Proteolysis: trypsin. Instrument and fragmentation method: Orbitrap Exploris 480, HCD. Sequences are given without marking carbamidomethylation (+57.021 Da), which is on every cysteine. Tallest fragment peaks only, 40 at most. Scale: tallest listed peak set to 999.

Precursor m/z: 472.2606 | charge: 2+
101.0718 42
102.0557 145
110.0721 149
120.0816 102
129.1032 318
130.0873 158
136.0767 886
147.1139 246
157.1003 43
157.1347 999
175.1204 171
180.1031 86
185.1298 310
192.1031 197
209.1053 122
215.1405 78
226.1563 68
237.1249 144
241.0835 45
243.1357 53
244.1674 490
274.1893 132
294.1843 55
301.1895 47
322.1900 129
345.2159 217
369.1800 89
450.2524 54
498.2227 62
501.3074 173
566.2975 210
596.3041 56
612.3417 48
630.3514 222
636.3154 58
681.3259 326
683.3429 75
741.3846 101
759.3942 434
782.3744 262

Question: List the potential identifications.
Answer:
1. ALEEGVTPK | 99%

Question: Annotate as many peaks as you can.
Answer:
147.1139 y1
244.1674 y2
345.2159 y3
501.3074 y5
630.3514 y6
759.3942 y7
185.1298 b2
129.1032 y1-H2O
130.0873 y1-NH3
226.1563 y2-H2O
612.3417 y6-H2O
741.3846 y7-H2O
157.1347 a2
157.1003 int GV
215.1405 int LE-CO
243.1357 int LE
102.0557 Imm-E

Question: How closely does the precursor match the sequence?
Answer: Compared with the calculated m/z (472.2584), the error amounts to +4.7 ppm.